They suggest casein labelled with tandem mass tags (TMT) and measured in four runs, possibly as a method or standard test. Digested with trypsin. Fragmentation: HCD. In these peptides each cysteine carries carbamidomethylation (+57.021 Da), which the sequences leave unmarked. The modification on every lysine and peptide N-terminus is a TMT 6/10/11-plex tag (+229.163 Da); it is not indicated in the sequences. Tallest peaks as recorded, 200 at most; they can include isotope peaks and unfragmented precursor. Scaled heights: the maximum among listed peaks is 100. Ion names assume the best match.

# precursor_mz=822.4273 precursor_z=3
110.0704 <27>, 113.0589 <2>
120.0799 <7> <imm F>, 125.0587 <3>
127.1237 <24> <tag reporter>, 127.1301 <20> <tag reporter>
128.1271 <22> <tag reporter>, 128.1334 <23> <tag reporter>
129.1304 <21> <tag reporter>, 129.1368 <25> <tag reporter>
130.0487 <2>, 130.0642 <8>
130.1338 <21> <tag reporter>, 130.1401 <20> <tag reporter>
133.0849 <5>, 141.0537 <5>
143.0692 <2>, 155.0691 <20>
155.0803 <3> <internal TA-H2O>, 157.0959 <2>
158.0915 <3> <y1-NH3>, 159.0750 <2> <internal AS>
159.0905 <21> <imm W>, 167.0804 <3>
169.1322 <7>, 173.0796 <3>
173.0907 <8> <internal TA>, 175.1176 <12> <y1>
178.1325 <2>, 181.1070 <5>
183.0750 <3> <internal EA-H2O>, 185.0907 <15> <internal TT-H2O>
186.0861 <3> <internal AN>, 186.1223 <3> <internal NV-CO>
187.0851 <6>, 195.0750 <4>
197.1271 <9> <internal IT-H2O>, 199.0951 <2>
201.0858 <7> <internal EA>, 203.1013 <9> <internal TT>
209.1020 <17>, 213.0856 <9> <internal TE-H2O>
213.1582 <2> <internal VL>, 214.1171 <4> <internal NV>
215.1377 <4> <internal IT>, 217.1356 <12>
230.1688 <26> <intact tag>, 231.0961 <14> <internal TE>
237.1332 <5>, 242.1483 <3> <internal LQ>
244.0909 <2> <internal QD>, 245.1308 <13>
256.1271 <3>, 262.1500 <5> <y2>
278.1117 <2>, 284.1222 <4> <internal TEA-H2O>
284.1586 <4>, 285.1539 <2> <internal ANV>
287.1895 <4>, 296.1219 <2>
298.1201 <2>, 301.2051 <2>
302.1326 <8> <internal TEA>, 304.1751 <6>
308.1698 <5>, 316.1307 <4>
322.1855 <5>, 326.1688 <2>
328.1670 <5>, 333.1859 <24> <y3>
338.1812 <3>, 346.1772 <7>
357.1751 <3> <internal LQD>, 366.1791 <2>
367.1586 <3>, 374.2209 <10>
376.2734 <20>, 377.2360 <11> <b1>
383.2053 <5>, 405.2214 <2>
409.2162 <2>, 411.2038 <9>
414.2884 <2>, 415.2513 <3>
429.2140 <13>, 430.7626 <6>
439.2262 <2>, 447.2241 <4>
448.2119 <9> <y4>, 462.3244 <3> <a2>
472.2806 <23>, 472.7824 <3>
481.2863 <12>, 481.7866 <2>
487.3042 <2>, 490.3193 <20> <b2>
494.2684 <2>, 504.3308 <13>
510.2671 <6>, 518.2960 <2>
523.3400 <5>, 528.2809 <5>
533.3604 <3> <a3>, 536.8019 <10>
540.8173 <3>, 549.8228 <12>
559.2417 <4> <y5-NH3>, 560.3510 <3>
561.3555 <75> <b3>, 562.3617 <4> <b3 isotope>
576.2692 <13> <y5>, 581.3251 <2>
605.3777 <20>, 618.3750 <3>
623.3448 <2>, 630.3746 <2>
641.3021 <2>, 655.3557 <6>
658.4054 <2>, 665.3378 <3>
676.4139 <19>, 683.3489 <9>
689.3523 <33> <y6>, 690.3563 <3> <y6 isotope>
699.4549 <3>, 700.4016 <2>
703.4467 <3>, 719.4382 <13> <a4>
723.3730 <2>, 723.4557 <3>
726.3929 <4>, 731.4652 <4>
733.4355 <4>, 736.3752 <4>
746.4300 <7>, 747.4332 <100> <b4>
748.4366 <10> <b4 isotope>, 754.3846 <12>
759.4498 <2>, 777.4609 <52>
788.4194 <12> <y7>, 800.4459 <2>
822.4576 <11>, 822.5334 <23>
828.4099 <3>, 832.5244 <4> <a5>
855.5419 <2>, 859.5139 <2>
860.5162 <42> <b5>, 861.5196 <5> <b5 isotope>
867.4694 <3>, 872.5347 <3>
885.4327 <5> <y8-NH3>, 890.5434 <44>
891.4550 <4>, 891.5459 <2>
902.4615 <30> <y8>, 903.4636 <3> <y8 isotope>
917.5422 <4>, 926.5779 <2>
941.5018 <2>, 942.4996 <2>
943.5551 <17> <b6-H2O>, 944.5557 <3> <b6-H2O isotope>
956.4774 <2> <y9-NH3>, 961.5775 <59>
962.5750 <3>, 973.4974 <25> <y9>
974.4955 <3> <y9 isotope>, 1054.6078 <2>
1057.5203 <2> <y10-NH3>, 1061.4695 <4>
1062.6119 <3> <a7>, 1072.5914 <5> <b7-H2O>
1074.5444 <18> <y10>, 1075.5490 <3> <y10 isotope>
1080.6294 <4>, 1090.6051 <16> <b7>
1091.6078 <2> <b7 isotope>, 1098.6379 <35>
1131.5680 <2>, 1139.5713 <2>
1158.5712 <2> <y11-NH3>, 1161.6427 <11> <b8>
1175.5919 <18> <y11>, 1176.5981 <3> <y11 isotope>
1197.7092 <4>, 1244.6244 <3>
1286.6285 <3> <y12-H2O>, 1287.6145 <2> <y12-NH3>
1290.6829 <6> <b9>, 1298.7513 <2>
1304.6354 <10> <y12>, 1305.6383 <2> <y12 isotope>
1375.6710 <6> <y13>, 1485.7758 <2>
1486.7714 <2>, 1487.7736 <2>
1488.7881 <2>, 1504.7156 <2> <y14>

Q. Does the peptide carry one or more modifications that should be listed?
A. Modifications to report: none.

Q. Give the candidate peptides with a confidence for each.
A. FLAWITEAETTANVLQDASR
Confidence in the match: almost certain

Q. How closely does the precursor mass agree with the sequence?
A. The calculated m/z is 822.4340, so the error is -8.1 ppm.

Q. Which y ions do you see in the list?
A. y1, y2, y3, y4, y5, y6, y7, y8, y9, y10, y11, y12, y13 and y14.